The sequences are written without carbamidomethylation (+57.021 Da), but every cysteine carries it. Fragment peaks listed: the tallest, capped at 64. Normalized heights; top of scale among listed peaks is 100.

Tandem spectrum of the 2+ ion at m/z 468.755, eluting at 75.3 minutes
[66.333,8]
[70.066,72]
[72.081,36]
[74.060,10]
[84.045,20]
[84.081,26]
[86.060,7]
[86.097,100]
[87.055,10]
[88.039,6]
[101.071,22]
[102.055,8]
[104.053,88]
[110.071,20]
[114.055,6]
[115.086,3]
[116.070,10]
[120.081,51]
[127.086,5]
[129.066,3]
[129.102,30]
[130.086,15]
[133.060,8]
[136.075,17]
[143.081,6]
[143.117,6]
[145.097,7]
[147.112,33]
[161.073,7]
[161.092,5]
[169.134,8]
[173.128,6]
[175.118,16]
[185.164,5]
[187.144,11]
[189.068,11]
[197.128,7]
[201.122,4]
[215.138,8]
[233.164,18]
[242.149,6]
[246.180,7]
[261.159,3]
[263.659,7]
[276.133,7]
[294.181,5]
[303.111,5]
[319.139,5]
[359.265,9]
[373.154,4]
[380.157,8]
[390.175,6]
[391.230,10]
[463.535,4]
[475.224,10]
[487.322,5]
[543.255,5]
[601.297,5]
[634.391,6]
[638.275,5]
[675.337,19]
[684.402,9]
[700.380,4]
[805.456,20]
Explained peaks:
72.081	immonium V
84.045	immonium Q-NH3
84.081	immonium K-NH3
86.097	immonium L/I
87.055	immonium N
101.071	immonium Q
104.053	immonium M
120.081	immonium F
129.102	y1-H2O
130.086	y1-NH3
147.112	y1
161.073	a2
189.068	b2
242.149	internal QL
246.180	y2
276.133	internal FQ
303.111	b3
319.139	internal GNF
359.265	y3
390.175	internal NFQ
487.322	y4
634.391	y5
805.456	y7
Potential peptides:
  MGNFQLVK | 0.90
Mods: none; Molecular formula: C42H69N11O11S; Matched intensity: 57%; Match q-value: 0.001; From protein: Ankyrin repeat and SAM domain-containing protein 6 (Anks6, Q6GQX6)

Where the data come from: In terms of species, the sample is from Mus musculus. Conditions of this sample: strain: Pkd1 flox/flox; Pax8rtTA; TetOCre; material: primary kidney cell culture; extract: anti-Anks3 immunoprecipitate, 75 kDa gel band. Cleavage enzyme: trypsin. Source instrument: Q Exactive Plus.